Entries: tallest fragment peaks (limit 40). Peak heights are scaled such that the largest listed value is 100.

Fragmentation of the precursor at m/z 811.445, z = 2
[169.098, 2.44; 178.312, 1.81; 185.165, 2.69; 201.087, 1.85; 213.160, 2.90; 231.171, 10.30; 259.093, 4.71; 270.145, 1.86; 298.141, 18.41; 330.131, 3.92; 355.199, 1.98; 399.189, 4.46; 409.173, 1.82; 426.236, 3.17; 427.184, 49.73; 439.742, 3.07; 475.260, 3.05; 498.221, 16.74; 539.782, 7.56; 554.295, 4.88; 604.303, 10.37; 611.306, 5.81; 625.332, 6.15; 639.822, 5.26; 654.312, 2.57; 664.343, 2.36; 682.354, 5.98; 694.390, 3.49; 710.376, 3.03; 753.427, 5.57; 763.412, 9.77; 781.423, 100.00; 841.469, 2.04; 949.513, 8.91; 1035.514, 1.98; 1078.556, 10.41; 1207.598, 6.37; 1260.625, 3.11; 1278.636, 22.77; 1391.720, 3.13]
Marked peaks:
ion	m/z
y2 +VL	231.171
y8	841.469
b4	355.199
b5 +A	426.236
b7 +GA	554.295
b8 +A	625.332
b9 +G	682.354
b10 +V	781.423
b12 +PA	949.513
b13 +E	1078.556
b14 +E	1207.598
b15 +A	1278.636
b16 +I	1391.720
y2-H2O	213.160
b9-H2O	664.343
b10-H2O	763.412
b15-H2O	1260.625
a10	753.427
int PA	169.098
int AE	201.087
int EE	259.093
int PAE	298.141
int AEE	330.131
int PAEE	427.184
int PAEEA	498.221
int PAEEAI	611.306
ID: SPGLAGAAGVPAEEAIVL (fairly high, 90%) / PSGLAGAAGVPAEEAIVL (very low, 5%)
The peaks leave doubt about the order of one residue pair.
Mods: none; Molecular formula: C72H120N18O24; Intensity explained: 86%; Bonds covered: 11 of 17; Protein match: FRAS1-related extracellular matrix protein 2 (FREM2, Q5SZK8); Residues: 57-74; Taxon: Homo sapiens; Measured neutral mass: 1620.875 Da; Order not shown by the fragments: S1-L4, G6-A7, P11-A12, V17-L18

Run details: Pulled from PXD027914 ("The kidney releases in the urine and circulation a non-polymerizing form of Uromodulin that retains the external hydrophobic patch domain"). Organism of origin: Homo sapiens. Sample conditions: method: Orbitrap Fusion Lumos, chymotrypsin digest, EThcD. Proteins were digested with chymotrypsin. Peptides were fragmented with HCD.